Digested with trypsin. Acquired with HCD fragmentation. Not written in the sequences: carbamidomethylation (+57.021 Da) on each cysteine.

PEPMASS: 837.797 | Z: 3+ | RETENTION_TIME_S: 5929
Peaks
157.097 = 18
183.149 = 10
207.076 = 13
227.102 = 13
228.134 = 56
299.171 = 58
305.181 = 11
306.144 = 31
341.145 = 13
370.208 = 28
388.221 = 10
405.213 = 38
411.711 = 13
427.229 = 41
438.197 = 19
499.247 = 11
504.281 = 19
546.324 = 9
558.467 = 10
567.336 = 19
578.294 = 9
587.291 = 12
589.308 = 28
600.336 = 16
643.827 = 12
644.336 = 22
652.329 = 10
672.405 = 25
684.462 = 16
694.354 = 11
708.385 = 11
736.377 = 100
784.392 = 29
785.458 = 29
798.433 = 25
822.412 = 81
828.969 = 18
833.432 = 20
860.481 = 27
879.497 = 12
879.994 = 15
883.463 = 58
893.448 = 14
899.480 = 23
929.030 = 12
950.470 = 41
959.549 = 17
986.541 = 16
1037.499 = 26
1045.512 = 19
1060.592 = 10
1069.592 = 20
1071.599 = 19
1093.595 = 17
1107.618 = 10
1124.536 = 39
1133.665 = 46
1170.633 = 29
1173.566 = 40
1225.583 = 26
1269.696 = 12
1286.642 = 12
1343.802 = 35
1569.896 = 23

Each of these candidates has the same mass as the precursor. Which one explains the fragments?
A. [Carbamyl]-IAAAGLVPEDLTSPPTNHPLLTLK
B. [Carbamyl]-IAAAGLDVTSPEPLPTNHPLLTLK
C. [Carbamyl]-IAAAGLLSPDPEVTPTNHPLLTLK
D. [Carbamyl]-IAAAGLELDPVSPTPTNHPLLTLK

B, peptide [Carbamyl]-IAAAGLDVTSPEPLPTNHPLLTLK.

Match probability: 0.99
Marked peaks:
mz,ion
157.097,b1+
228.134,b2+
299.171,b3+
370.208,b4+
427.229,b5+
567.336,y10++
672.405,y12++
684.462,y6+
785.458,y14++
828.969,y15++
879.497,y16++
879.994,y16++ isotope
929.030,y17++
986.541,y18++
1071.599,y20++
1133.665,y10+
1343.802,y12+
1569.896,y14+